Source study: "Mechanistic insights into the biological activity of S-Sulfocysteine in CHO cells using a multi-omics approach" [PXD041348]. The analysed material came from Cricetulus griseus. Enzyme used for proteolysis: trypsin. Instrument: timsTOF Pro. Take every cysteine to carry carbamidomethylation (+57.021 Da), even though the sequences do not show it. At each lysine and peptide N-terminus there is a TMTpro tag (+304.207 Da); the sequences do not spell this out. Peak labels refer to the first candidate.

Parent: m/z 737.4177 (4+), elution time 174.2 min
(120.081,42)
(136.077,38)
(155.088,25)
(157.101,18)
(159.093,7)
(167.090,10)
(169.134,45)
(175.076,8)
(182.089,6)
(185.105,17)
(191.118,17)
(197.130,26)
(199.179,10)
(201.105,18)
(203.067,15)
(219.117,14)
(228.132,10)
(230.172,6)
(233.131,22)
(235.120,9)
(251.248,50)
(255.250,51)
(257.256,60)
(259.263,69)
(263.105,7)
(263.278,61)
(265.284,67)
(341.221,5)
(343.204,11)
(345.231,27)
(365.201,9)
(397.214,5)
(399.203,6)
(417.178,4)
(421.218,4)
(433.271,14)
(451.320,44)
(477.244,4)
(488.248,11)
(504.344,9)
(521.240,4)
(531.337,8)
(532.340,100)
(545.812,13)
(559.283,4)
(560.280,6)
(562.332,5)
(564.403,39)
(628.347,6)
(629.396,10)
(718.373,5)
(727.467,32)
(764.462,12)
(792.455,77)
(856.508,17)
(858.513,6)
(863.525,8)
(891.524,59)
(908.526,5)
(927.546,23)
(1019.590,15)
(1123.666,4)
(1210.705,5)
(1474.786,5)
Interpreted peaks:
immonium F	120.081
immonium Y	136.077
b2	433.271
y1	451.320
PYVQ internal	488.248
a3	504.344
b3	532.340
PYVQA internal	559.283
y7^2	562.332
y2	564.403
b4	629.396
y3	727.467
a5	764.462
b5	792.455
y4	856.508
a6	863.525
b6	891.524
y5	927.546
b7	1019.590
y7	1123.666
y8	1210.705
Peptide: GAVPYVQAFDSLLASPVAEYLK [99%]
Precursor error: +0.6 ppm
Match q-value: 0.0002
Protein match: Adenylyl cyclase-associated protein (Cap1, G3HN88)
Position in protein: 38-59
Species: Cricetulus griseus
Observed mass: 2945.642 Da
Order taken from the database: G1-A2, A8-A14, P16-V17